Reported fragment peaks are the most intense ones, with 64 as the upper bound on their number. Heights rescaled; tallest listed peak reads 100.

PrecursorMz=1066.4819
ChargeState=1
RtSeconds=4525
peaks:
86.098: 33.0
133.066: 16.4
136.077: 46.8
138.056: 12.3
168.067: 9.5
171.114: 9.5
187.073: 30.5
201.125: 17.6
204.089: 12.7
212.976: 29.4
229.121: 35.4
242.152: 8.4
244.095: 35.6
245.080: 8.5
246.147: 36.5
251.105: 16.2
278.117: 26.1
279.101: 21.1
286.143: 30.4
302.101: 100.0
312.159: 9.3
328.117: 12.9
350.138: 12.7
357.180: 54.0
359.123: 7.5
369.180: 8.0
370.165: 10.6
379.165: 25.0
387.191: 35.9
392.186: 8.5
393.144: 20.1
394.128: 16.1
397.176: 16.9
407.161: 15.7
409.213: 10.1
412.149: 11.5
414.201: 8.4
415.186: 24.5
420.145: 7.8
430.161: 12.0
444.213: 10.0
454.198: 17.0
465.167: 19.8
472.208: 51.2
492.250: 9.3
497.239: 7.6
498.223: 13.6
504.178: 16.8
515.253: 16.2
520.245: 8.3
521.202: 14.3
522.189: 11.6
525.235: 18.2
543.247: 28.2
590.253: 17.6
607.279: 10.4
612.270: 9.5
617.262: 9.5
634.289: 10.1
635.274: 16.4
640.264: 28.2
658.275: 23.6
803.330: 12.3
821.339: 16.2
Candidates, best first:
1. GEDLGADYNL (0.99)
Formula: C45H67N11O19
Calculated monoisotopic mass: 1065.4615 Da
Error: +12.3 ppm
Intensity explained: 59%
Bond coverage: 7 of 9
Source protein: Fatty acid synthase (FASN, P49327)
Neutral mass: 1065.475 Da
Order not fixed by the main ion series: G1-E2, N9-L10
Assigned peaks: 86.098 imm(L/I); 136.077 imm(Y); 187.073 b2; 242.152 int(LGA); 244.095 int(GAD); 246.147 y2; 286.143 int(DLG); 302.101 b3; 350.138 int(ADY); 357.180 int(DLGA); 387.191 a4; 393.144 int(DYN); 407.161 int(GADY); 409.213 y3; 415.186 b4; 444.213 a5; 454.198 b5-H2O; 472.208 b5; 515.253 a6; 525.235 b6-H2O; 543.247 b6; 634.289 y6-H2O; 635.274 y6-NH3; 640.264 b7-H2O; 658.275 b7; 803.330 b8-H2O; 821.339 b8

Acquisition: Organism: Homo sapiens. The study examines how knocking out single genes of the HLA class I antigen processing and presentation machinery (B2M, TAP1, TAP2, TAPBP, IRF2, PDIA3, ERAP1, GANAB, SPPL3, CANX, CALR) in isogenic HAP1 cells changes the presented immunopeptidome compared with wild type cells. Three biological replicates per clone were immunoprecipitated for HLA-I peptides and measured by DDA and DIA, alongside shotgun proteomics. The sample: strain: HAP1; material: cultured cells; extract: HLA class I immunopeptides (W6/32 immunoprecipitation). Sample preparation did not include digestion with a protease. Spectra were recorded on Q Exactive HF using HCD fragmentation.